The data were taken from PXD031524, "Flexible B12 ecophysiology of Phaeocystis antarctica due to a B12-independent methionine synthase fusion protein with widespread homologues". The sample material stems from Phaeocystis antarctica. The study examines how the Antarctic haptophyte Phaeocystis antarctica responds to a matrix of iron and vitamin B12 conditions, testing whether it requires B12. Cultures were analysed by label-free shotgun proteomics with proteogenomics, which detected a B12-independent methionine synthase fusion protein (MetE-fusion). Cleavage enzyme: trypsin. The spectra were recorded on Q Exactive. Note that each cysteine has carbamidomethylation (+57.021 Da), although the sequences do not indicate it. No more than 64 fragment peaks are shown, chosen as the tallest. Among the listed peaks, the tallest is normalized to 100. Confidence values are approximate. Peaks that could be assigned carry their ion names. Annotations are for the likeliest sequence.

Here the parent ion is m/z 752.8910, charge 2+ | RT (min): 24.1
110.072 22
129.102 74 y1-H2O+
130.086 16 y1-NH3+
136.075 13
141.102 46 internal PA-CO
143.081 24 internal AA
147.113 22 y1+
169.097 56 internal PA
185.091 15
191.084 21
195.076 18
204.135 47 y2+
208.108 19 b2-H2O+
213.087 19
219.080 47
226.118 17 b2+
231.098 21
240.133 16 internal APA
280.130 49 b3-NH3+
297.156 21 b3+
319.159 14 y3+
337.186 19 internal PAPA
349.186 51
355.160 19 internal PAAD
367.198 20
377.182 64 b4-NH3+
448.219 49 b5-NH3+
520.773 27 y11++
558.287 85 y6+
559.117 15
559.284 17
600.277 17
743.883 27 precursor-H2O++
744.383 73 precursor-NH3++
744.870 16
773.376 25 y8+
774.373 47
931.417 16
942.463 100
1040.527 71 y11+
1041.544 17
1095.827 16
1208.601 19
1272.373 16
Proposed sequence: QPAPAPAVSQPAADGK
Estimated probability: 99%
Could also be: none in contention
PTMs: none; Elemental formula: C65H105N19O22; Protein: Uncharacterized protein (PANT1444_LOCUS20475, A0A7S0I4J6); Organism: Phaeocystis antarctica; Order taken from the database: Q1-P2, P4-A5, P6-V8, S9-Q10, P11-A13